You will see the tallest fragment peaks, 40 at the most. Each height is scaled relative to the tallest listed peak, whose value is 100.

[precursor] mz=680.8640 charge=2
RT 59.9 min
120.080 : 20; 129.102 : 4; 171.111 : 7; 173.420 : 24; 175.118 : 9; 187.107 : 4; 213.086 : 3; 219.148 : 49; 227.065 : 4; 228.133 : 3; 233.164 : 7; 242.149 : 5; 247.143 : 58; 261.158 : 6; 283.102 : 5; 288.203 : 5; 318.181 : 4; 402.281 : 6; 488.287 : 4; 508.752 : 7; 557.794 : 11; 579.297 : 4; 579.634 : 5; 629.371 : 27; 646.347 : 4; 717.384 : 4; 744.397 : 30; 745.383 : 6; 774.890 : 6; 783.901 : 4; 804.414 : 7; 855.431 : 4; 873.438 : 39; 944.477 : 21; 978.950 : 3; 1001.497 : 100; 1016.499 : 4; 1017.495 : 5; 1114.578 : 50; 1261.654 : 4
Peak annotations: immonium F = 120.08, LG internal = 171.11, y1 = 175.12, a2 = 219.15, QV internal = 228.13, FL-CO internal = 233.16, LGA internal = 242.15, b2 = 247.14, FL internal = 261.16, y2 = 288.20, FLG internal = 318.18, b5 = 488.29, y11 2+ = 557.79, y6 = 629.37, y7 = 744.40, y8-H2O = 855.43, y8 = 873.44, y9 = 944.48, y10 = 1001.50, y11 = 1114.58, y12 = 1261.65
Leading candidate: VFLGAEDGGQVLR 99%
Modified residues: none
Formula: C60H97N17O19
Monoisotopic mass: 1359.7147 Da
Precursor mass error: -0.9 ppm
Explained intensity: 81%
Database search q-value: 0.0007
Observed mass: 1359.713 Da
Termini: one end was not made by the enzyme
Order not fixed by the main ion series: G8-V11

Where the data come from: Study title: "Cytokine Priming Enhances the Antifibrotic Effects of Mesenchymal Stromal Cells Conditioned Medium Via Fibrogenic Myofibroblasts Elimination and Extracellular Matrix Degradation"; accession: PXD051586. Species: Homo sapiens. Experimental condition: strain: adipose-derived mesenchymal stromal cells; material: conditioned medium; treatment: none (resting); extract: proteins retained on 3 kDa filter. Proteins were subjected to digestion with trypsin. Mass spectrometer: Orbitrap Fusion.